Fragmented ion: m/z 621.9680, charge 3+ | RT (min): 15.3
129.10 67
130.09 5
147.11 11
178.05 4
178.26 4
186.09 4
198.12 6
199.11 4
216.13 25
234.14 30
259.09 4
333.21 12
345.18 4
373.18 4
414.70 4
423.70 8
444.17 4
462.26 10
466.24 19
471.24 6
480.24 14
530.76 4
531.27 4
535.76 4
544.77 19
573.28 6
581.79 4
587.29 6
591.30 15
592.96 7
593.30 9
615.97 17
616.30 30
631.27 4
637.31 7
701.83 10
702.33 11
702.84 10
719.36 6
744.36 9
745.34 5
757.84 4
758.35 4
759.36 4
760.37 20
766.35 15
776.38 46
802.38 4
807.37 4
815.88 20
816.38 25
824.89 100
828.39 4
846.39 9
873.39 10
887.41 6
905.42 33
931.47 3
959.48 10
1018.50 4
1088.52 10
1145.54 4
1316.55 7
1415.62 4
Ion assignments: y1 +K at 147.11 | y2 +S at 234.14 | y3 +V at 333.21 | y4 +E at 462.26 | y5 +E at 591.30 | y6 +Q at 719.36 | y7 +G at 776.38 | y8 +E at 905.42 | y9 +L at 1018.50 | y12^2 +RET at 702.84 | y13^2 +D at 760.37 | y14^2 +E at 824.89 | y15^3 +K at 592.96 | b2 +SK at 216.13 | b3 +E at 345.18 | b6 +DRE at 745.34 | b6^2 at 373.18 | b7 +T at 846.39 | b7^2 at 423.70 | b8 +L at 959.48 | b8^2 at 480.24 | b9 +E at 1088.52 | b9^2 at 544.77 | b10 +G at 1145.54 | b11^2 +Q at 637.31 | b12^2 +E at 701.83 | b13^2 +E at 766.35 | b14^2 +V at 815.88 | y1-H2O at 129.10 | y1-NH3 at 130.09 | y6-NH3 at 702.33 | y7-NH3 at 759.36 | y8-H2O at 887.41 | y14-NH3^2 at 816.38 | b2-H2O at 198.12 | b2-NH3 at 199.11 | b7-H2O at 828.39 | b7-H2O^2 at 414.70 | b8-H2O^2 at 471.24 | b9-H2O^2 at 535.76 | b13-NH3^2 at 757.84 | b14-NH3^2 at 807.37 | precursor-H2O^3 at 615.97 | int(GQ) at 186.09 | int(EE) at 259.09 | int(EGQE) at 444.17 | y15^3 isotope at 593.30 | precursor-H2O^3 isotope at 616.30
Best hit: SKEDRETLEGQEEVSK (firm)
Modified residues: none
Formula: C75H126N22O33
Calculated mass: 1862.8858 Da
Share of listed intensity explained: 88%
Cleavages seen: 14 of 15
Protein match: Calmegin (Clgn, P52194)
Position in protein: 561-576
Observed mass: 1862.882 Da

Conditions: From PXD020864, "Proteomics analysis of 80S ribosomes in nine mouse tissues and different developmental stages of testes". Source species: Mus musculus. Conditions of this sample: material: testis; time: 4 weeks postnatal; extract: 80S ribosome (monosome) proteins. Proteins were proteolysed with trypsin. Mass spectrometer Orbitrap Fusion Lumos, fragmentation HCD.